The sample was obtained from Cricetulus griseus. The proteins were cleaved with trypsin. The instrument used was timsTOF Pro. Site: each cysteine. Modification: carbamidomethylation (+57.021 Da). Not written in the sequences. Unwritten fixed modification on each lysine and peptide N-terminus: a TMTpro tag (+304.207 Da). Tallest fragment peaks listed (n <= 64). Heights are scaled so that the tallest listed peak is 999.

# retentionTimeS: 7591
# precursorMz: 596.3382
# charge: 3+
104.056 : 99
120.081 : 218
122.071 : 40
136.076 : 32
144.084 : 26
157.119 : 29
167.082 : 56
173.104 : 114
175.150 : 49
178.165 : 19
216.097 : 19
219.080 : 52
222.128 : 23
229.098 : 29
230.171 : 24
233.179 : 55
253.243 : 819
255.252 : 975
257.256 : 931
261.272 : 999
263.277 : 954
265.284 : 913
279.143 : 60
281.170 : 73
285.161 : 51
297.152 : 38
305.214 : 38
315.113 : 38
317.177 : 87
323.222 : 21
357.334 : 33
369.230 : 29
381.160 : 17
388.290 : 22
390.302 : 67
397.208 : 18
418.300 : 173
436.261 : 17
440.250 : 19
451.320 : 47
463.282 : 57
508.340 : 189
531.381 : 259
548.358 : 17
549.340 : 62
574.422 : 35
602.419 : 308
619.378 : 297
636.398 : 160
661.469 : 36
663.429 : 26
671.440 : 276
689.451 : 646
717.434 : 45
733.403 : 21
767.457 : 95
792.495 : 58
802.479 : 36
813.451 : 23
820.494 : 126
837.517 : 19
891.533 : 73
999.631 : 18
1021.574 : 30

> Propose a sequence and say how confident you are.
ILASMAEMQGK [99%]

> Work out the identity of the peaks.
305.214 (whole tag), 390.302 (a1), 418.300 (b1), 451.320 (y1), 508.340 (y2), 531.381 (b2), 574.422 (a3), 602.419 (b3), 619.378 (y3-17), 636.398 (y3), 671.440 (b4-18), 689.451 (b4), 792.495 (a5), 802.479 (b5-18), 820.494 (b5), 891.533 (b6)

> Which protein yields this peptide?
Protein unc-84-like B (Sun2, G3I2J5), residues 505 to 515.

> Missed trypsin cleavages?
None were missed.

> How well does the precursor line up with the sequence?
m/z calculated: 596.3399. Resulting error: -2.8 ppm.